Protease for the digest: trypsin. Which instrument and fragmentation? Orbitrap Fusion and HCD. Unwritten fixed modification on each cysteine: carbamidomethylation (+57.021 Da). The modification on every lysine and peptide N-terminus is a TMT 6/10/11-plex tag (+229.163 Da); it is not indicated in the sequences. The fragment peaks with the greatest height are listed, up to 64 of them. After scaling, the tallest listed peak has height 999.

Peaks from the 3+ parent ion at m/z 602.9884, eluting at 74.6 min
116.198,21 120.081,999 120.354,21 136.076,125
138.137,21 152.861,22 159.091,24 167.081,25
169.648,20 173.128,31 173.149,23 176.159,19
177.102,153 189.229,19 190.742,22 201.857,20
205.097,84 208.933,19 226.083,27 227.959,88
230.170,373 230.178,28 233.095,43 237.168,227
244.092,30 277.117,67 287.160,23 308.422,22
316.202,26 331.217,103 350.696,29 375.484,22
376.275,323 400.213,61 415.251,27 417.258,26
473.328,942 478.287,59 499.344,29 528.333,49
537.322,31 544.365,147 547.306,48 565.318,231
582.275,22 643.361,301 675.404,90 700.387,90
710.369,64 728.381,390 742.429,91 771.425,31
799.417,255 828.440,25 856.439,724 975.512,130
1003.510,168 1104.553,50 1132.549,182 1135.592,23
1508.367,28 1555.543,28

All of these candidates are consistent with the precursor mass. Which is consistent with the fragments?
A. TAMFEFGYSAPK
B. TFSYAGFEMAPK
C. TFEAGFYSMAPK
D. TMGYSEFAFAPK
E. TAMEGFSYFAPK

Answer: B (TFSYAGFEMAPK). Ion matches (b and y): 6 for A, 13 for B, 8 for C, 5 for D and 5 for E.

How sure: very strong
Identified fragments: imm(F) 120.081, imm(Y) 136.076, internal GF-CO 177.102, internal GF 205.097, whole tag 230.170, y2²⁺ 237.168, internal FE 277.117, b1 331.217, y1 376.275, y2 473.328, b2 478.287, a3 537.322, y3 544.365, b3-H2O 547.306, b3 565.318, y4 675.404, a4 700.387, b4-H2O 710.369, b4 728.381, a5 771.425, b5 799.417, a6 828.440, b6 856.439, a7 975.512, b7 1003.510, a8 1104.553, b8 1132.549